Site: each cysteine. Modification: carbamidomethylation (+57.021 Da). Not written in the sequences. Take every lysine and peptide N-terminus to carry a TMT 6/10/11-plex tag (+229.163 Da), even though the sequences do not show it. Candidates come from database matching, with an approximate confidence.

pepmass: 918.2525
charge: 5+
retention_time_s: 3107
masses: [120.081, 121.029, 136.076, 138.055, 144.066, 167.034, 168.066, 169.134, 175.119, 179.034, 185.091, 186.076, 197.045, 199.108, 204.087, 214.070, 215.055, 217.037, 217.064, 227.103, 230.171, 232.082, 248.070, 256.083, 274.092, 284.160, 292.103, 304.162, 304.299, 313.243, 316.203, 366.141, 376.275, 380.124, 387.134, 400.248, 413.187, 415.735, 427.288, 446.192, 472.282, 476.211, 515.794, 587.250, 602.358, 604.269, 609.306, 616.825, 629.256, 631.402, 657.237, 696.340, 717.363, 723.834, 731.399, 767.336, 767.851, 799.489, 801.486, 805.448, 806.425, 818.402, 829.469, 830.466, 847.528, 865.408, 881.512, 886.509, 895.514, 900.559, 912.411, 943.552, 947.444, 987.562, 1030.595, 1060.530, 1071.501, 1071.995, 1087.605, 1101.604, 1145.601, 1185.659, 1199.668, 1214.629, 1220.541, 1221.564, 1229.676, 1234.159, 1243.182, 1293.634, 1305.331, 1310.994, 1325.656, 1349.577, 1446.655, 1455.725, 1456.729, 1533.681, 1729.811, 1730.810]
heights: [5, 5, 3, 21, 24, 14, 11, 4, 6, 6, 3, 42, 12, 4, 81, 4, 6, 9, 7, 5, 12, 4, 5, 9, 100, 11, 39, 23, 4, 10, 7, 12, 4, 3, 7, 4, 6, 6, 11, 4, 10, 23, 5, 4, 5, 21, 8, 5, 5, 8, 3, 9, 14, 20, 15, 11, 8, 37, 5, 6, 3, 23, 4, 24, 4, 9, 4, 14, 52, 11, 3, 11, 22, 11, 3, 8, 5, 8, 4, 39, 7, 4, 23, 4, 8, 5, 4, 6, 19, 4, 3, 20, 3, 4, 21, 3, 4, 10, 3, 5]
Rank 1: CVLEVISDSLSKPSPMPVSPECLETLQGDER + O-linked sugar of composition HexNAc1Hex1NeuAc1 (+656.228 Da) (site open)
Chance of being right: 90%
Precursor neutral mass: 4586.226 Da
Fragment annotation: 175.119 y1 +R; 304.162 y2 +E; 476.211 y4 +GD; 604.269 y5 +Q; 717.363 y6 +L; 818.402 y7 +T; 947.444 y8 +E; 1060.530 y9 +L; 1446.655 y12 +PEC; 723.834 y12 2+; 1533.681 y13 +S; 1729.811 y15 +PV; 865.408 y15 2+; 1071.501 y19 2+; 1293.634 y21 2+ +SK; 602.358 b3 +CVL; 731.399 b4 +E; 830.466 b5 +V; 943.552 b6 +I; 1030.595 b7 +S; 1145.601 b8 +D; 895.514 b12 2+; 987.562 b14 2+ +PS; 1101.604 b16 2+ +PM; 1199.668 b18 2+ +PV; 1243.182 b19 2+ +S; 587.250 y5-NH3; 1214.629 b9-H2O; 886.509 b12-H2O 2+; 1234.159 b19-H2O 2+; 138.055 HexNAc fragment oxonium; 144.066 HexNAc fragment oxonium; 168.066 HexNAc-2H2O oxonium; 186.076 HexNAc-H2O oxonium; 204.087 HexNAc oxonium; 274.092 NeuAc-H2O oxonium; 292.103 NeuAc oxonium; 366.141 HexHexNAc oxonium; 657.237 HexHexNAcNeuAc oxonium; 1310.994 Y0 3+; 185.091 int PS; 199.108 int PE-CO; 227.103 int PE; 284.160 int PVS; 387.134 int PEC; 413.187 int PSPM; 609.306 int PSPMPV; 230.171 intact tag; 1071.995 y19 2+ 13C; 1730.810 y15 13C

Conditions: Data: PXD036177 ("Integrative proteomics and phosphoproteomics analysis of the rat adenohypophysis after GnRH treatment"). The sample analysed here came from Rattus norvegicus. Experimental condition: material: adenohypophysis; multiplexed conditions: negative control and GnRH (gonadorelin) treated. Proteins were cut into peptides with trypsin. Note that the data were acquired on Q Exactive HF with HCD fragmentation.